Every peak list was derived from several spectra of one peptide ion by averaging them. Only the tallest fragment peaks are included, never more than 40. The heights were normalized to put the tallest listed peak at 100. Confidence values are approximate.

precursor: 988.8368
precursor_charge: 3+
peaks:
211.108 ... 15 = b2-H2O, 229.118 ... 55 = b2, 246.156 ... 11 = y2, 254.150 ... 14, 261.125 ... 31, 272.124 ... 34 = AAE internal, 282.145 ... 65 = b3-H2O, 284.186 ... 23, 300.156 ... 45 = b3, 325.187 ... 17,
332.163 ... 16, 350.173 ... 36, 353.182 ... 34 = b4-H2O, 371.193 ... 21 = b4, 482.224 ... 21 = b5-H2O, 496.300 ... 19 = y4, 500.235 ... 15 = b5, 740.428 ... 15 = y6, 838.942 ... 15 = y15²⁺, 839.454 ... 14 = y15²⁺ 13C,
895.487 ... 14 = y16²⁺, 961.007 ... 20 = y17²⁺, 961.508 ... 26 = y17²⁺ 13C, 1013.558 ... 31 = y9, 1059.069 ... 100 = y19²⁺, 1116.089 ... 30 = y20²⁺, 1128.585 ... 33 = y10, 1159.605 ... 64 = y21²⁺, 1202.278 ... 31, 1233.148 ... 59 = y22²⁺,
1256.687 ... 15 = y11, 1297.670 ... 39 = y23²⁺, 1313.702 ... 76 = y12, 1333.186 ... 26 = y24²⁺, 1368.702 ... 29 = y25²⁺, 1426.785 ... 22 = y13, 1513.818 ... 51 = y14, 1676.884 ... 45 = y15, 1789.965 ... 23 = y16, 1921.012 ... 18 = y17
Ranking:
- EVAAEFSNPVMLYSIGKDSSVMLHLAR, very high, 99%
Mods: none
Theoretical neutral mass: 2963.4885 Da
Cleavages seen: 19 of 26
Residues whose order the peaks leave open: E1-V2, P9-V10, S19-V21, M22-L23, H24-L25, A26-R27

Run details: Biological source: Escherichia coli. Spectra were acquired by HCD fragmentation.